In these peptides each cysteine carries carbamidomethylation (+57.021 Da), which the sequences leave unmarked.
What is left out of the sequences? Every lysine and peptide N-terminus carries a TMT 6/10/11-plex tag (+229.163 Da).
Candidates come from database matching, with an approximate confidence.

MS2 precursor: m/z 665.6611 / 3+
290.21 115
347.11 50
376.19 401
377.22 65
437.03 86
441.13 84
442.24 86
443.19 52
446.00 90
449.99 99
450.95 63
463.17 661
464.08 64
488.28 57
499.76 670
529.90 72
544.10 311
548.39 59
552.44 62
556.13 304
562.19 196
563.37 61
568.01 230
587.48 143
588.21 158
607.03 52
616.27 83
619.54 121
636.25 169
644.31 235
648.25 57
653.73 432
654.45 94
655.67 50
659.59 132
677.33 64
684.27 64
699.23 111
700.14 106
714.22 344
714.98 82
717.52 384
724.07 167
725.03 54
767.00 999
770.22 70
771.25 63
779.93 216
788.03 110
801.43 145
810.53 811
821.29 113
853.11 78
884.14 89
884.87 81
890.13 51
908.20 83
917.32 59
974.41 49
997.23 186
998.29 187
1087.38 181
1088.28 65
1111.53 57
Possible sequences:
#1 TAGPQSQVLCGVMM(ox)DR (medium, 80%)
#2 TAGPQSQVLCGVM(ox)MDR (very low, 10%)
The doubt is over which residue is modified.
From protein: Alpha-adducin (Add1, Q9QYC0)
Residues: 516-531
Neutral mass: 1993.961 Da
What each peak is, taking the likeliest candidate: 290.21 y2 | 437.03 y3 | 441.13 b3-18 | 499.76 b8^2+ | 556.13 b4 or b9^2+ | 568.01 y4 | 636.25 b10^2+ | 659.59 precursor-18^3+ | 684.27 b5 | 714.22 b12^2+ | 724.07 y6 | 725.03 y6 13C | 779.93 b13^2+ | 884.14 y7 | 997.23 y8 | 998.29 b8 | 1111.53 b9

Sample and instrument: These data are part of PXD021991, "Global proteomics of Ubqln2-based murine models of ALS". The study covers Homo sapiens and Mus musculus. Proteins were digested with trypsin. How were the ions fragmented? By CID. Fragment masses are of low resolution, good to about 0.5 m/z.